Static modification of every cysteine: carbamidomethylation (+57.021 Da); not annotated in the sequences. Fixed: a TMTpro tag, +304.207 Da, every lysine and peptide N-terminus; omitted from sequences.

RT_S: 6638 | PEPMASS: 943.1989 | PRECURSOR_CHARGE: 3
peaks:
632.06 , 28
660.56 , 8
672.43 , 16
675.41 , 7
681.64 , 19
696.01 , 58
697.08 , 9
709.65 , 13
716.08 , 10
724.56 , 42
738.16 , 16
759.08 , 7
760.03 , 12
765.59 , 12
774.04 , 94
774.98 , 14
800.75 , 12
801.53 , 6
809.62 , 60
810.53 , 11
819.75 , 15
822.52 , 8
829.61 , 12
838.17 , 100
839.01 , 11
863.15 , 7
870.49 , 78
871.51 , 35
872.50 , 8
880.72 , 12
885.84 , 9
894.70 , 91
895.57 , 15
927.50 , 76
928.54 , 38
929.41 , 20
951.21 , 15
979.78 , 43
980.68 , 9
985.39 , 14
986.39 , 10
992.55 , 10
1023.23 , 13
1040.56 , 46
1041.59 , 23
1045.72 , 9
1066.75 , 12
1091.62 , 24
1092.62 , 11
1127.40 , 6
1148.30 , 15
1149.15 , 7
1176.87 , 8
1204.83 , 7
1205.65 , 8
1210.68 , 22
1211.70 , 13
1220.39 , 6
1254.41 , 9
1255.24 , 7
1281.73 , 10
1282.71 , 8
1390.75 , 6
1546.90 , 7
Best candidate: EAGLFGLVNNAGVAGIIGPTPWLTR
Confidence in the match: near certain
Intensity explained: 71%
Bonds covered: 17 of 24
Protein match: Retinol dehydrogenase 5 (RDH5, Q92781)
Protein positions: 102-126
Taxon: Homo sapiens
Marked peaks:
  660.56 b10^2
  672.43 y5
  675.41 b4
  696.01 b11^2
  724.56 b12^2
  774.04 b13^2
  809.62 b14^2
  822.52 b5
  838.17 b15^2
  870.49 y7
  871.51 y7 M+1
  894.70 b16^2
  927.50 y8
  928.54 y8 M+1
  951.21 b17^2
  979.78 b18^2
  992.55 b7
  1040.56 y9
  1041.59 y9 M+1
  1091.62 b8
  1092.62 b8 M+1
  1127.40 b21^2
  1205.65 b9
  1210.68 y11
  1211.70 y11 M+1
  1220.39 b22^2
  1281.73 y12
  1282.71 y12 M+1
  1390.75 b11
  1546.90 b13

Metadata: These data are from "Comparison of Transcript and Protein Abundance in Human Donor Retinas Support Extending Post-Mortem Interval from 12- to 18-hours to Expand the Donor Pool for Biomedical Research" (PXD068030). Sample organism: Homo sapiens. Digestion enzyme: trypsin. The peptide ions were fragmented by CID; the mass spectrometer was Orbitrap Eclipse. Fragment masses are of low resolution, good to about 0.5 m/z.